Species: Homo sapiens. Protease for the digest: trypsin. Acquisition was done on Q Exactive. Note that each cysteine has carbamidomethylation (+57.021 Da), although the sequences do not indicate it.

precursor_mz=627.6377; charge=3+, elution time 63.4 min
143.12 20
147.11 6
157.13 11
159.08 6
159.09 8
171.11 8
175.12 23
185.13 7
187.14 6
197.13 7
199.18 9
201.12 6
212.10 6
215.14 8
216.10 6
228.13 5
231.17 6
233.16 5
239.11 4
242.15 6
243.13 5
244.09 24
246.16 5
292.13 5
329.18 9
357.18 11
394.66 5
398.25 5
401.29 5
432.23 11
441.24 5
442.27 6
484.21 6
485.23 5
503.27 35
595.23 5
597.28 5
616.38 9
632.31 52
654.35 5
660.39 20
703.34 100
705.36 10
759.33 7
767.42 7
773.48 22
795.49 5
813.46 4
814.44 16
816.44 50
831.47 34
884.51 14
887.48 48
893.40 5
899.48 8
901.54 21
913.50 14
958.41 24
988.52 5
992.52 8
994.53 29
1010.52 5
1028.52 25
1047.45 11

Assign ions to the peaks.
y1 175.12
y2 246.16
y3 432.23
y4 503.27
y5 632.31
y6 703.34
y7 816.44
y8 887.48
y9 988.52
b2 171.11
b8 893.40
b10-H2O 1047.45
a2 143.12
internal-AI-CO 157.13
internal-AI 185.13
internal-LS 201.12
internal-NT 216.10
imm. W 159.09

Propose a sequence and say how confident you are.
AVCM(ox)LSNTTAIAEAWAR (99%)

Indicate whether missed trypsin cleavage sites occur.
No.

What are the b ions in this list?
b2 and b8.

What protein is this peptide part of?
Tubulin alpha-1A chain (TUBA1A, Q71U36), residues 374 to 390 (not unique: other genes encoding it, 5).